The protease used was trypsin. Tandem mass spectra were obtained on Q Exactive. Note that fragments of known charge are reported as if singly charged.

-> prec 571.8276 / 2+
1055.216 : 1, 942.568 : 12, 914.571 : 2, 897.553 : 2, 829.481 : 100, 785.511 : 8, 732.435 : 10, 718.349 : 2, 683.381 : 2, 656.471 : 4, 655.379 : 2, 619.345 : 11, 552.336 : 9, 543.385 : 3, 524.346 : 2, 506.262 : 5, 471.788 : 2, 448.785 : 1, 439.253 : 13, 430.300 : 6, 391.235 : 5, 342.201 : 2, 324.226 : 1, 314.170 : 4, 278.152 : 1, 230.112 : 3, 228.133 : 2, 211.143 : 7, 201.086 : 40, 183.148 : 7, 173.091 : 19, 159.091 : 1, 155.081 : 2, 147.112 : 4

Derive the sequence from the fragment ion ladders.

The neutral mass of the precursor (m/z 571.8276, 2+) is 1141.641 Da.

The y ions, taken from the C-terminus, build up from water plus a proton (19.018):
y1 147.112: +128.094 = K
y2 278.152: +131.040 = M
y3 391.235: +113.083 = L/I
y4 506.262: +115.027 = D
y5 619.345: +113.083 = L/I
y6 732.435: +113.090 = L/I
y7 829.481: +97.046 = P
y8 942.568: +113.087 = L/I
From the last y ion to the intact peptide (MH+): 200.08 = possibly A + E, or C + P (order not shown)

b-ion ladder, read starting at the N-terminus, from a single proton (1.007):
b2 201.086: +200.079 = possibly A + E, or C + P (order not shown)
b3 314.170: +113.084 = L/I

Combined: [200.079]LPLLDLMK. These steps give only the mass of each gap. L = Leu or Ile.

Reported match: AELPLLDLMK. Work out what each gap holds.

AE accounts for the 200.079 gap (calc. 200.080).
Peptide mass: 1141.642 Da (calculated).

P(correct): 99%
Peak identities:
  147.112 y1
  173.091 a2
  183.148 int(LP-28)
  201.086 b2
  211.143 int(LP)
  278.152 y2
  314.170 b3
  324.226 int(LPL)
  342.201 int(LLD)
  391.235 y3
  439.253 int(PLLD)
  471.788 y8(2+)
  506.262 y4
  552.336 int(PLLDL)
  619.345 y5
  683.381 int(PLLDLM)
  732.435 y6
  829.481 y7
  942.568 y8